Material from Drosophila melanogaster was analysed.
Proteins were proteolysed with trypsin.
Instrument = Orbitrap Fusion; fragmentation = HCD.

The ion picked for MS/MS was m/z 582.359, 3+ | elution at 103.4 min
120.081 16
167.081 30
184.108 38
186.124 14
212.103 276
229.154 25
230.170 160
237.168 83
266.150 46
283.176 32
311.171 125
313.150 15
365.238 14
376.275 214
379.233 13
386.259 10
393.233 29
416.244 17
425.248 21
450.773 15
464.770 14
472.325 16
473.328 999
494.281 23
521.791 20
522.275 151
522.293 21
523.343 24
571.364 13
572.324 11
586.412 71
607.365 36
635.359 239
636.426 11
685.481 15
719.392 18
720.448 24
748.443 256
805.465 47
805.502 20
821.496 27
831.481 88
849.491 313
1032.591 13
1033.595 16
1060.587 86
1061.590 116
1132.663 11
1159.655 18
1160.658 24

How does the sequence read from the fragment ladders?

The precursor, m/z 582.359 with charge state 3+, has neutral mass 1744.055 Da.

The y ladder begins at 19.018 (water plus a proton) and is read from the C-terminus:
y1 376.275: +357.257 = K(+229.16)
y2 473.328: +97.053 = P
y3 586.412: +113.084 = L/I
y4 685.481: +99.069 = V
Difference between MH+ and the last y ion: 1059.58 = a gap (residues unknown)

b series, N-terminal end first, starting from the mass of a proton (1.007):
b1 393.233: +392.226 = Y with the terminal +229.16
b2 522.275: +129.042 = E
b3 635.359: +113.084 = L/I
b4 748.443: +113.084 = L/I
b5 849.491: +101.048 = T
b7 1060.587: +211.096 = possibly N + P
b8 1159.655: +99.068 = V
Gap between the last b ion and the whole peptide (MH+, less water): 567.40 = a gap (residues unknown)

Together the steps give [TMT6plex]-YELLT(211.096 Da)VLPK[TMT6plex], with each open stretch written as its mass. Leu and Ile weigh the same, so both are written L.

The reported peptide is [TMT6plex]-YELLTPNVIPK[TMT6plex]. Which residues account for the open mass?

211.096: PN, 211.096 by calculation
Its calculated mass is 1744.054 Da, and the precursor gives 1744.055.

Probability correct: 0.99
Peak identities:
m/z 184.108: internal PN-28
m/z 212.103: internal PN
m/z 230.170: intact tag
m/z 237.168: y2^2
m/z 311.171: internal PNV
m/z 313.150: internal TPN
m/z 365.238: a1
m/z 376.275: y1
m/z 393.233: b1
m/z 473.328: y2
m/z 494.281: a2
m/z 522.275: b2
m/z 586.412: y3
m/z 607.365: a3
m/z 635.359: b3
m/z 685.481: y4
m/z 720.448: a4
m/z 748.443: b4
m/z 821.496: a5
m/z 831.481: b5-18
m/z 849.491: b5
m/z 1032.591: a7
m/z 1033.595: a7 iso1
m/z 1060.587: b7
m/z 1159.655: b8
m/z 1160.658: b8 iso1